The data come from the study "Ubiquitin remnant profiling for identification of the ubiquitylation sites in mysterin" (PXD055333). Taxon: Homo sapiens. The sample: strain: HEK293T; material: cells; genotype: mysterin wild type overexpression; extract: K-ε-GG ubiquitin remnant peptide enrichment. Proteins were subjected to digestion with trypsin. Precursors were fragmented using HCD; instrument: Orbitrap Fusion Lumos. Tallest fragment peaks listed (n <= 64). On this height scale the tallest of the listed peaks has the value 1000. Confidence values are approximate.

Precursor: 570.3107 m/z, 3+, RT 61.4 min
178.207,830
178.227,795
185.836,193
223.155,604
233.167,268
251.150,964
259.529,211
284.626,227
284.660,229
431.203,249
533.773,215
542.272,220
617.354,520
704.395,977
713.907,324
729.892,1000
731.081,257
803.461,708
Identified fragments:
y5	617.354
y6	704.395
y7	803.461
y12^2	729.892
b2	251.150
a2	223.155
Proposed peptides:
1) HLPGVC[Carbamidomethyl]K[GG]VSTDLLR (prob. 90%)
PTMs: carbamidomethylation on C6 and a diglycine remnant of ubiquitin on K7
Calculated monoisotopic mass: 1707.9090 Da
Precursor error: +0.7 ppm
Intensity explained: 54%
Protein match: Serine/threonine-protein phosphatase PGAM5, mitochondrial (PGAM5, Q96HS1)
Taxon: Homo sapiens
Order not shown by the fragments: H1-L2, P3-K7, T10-R14